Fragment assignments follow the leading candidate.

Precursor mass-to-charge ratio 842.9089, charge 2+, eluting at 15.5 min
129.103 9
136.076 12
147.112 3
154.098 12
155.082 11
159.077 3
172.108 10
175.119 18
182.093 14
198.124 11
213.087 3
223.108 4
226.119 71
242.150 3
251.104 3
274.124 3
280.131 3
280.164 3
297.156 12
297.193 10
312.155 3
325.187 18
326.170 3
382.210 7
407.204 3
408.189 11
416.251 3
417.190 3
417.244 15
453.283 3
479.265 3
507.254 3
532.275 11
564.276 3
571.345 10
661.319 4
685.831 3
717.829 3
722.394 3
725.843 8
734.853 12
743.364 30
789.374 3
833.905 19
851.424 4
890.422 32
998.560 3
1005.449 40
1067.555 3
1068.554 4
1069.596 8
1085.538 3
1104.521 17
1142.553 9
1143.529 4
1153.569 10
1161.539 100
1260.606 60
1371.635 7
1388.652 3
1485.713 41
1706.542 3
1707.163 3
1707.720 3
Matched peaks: 175.12 is y1 +R | 417.24 is y3 +LE | 532.28 is y4 +D | 661.32 is y5 +E | 789.37 is y6 +Q | 890.42 is y7 +T | 1005.45 is y8 +D | 1104.52 is y9 +V | 1161.54 is y10 +G | 1260.61 is y11 +V | 1388.65 is y12 +Q | 1485.71 is y13 +P | 743.36 is y13++ | 297.16 is b3 +QAP | 1143.53 is y10-H2O | 1371.64 is y12-NH3 | 685.83 is y12-H2O++ | 734.85 is y13-NH3++ | 182.09 is b2-H2O | 280.13 is b3-NH3 | 407.20 is b4-H2O | 408.19 is b4-NH3 | 507.25 is b5-NH3 | 564.28 is b6-NH3 | 172.11 is a2 | 833.91 is precursor-H2O++ | 198.12 is int. PQ-CO | 226.12 is int. PQ | 325.19 is int. PQV | 382.21 is int. PQVG
First choice: QAPQVGVDTQEDLER
Certainty: 99%
Formula: C69H113N21O28
Precursor mass error: -1.9 ppm
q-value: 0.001
Measured neutral mass: 1683.803 Da
Order taken from the database: Q1-A2, L13-E14

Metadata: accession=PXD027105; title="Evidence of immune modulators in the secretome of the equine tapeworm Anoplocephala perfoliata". Adult equine tapeworms were maintained in vitro and their secretome was fractionated by size exclusion chromatography into extracellular vesicles (EVs) and EV-depleted excretory-secretory products (ESP). Proteomics profiled whole EVs, trypsin-shaved EV surface proteins and EV-depleted ESP to identify putative immune modulators, searched against a new de novo transcriptome. Protein digestion was performed with trypsin. MS instrument: Q Exactive HF.